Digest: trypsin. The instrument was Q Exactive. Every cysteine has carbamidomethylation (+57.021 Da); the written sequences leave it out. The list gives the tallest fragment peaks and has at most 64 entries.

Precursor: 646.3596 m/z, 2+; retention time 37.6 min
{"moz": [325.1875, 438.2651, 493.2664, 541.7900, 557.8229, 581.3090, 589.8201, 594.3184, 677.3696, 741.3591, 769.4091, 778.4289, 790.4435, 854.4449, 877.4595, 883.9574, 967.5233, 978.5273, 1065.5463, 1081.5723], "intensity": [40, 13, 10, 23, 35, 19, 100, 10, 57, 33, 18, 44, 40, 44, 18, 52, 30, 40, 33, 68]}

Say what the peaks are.
589.82 [y10(2+)], 1081.57 [y9], 854.44 [y7], 325.19 [b3], 790.44 [y7-64], 741.36 [y6], 967.52 [y8], 581.31 [y10-17(2+)], 438.27 [b4], 594.32 [y5]

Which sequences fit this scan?
IPNLLM(+15.99)NAYVK, probability 99%

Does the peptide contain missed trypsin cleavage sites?
No.

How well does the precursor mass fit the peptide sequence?
Compared with the calculated m/z (646.3576), the error amounts to +3.1 ppm.

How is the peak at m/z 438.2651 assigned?
Ion b4 is the peak at m/z 438.2651: the first 4 residues (IPNL), charge 1+.

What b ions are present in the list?
b3 and b4.